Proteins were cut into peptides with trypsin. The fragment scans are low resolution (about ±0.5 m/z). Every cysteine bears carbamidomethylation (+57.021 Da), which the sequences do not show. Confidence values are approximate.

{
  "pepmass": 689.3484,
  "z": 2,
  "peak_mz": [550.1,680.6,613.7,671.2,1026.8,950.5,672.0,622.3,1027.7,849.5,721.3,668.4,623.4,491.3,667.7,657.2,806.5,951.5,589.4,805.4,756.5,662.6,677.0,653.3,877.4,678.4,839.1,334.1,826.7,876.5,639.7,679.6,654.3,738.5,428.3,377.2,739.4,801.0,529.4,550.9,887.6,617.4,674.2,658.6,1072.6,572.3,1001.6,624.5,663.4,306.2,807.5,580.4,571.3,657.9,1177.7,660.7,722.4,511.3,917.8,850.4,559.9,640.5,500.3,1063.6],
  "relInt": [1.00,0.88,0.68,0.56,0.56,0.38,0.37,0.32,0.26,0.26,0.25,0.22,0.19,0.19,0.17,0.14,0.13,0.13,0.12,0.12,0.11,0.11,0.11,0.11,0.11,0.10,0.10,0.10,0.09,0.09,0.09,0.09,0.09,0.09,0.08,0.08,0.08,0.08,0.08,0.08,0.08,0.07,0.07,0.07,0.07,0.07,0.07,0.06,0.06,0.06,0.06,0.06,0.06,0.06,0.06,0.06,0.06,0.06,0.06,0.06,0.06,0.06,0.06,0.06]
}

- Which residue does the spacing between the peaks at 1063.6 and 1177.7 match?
  The difference is 114.1, which corresponds to asparagine (N), residue mass 114.0.

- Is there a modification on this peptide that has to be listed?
  No modification to report.

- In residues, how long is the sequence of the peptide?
  Residue count: 12.

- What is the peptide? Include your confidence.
  VTNLTQVMNAMR (99%)

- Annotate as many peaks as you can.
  {"306.2": "y2+", "377.2": "y3+", "428.3": "b4+", "491.3": "y4+", "511.3": "b5-H2O+", "529.4": "b5+", "580.4": "y10-H2O++", "589.4": "y10++", "622.3": "y5+", "680.6": "parent-H2O++", "721.3": "y6+", "722.4": "y6+ 13C", "738.5": "b7-H2O+", "756.5": "b7+", "849.5": "y7+", "850.4": "y7+ 13C", "887.6": "b8+", "950.5": "y8+", "951.5": "y8+ 13C", "1001.6": "b9+", "1063.6": "y9+", "1072.6": "b10+", "1177.7": "y10+"}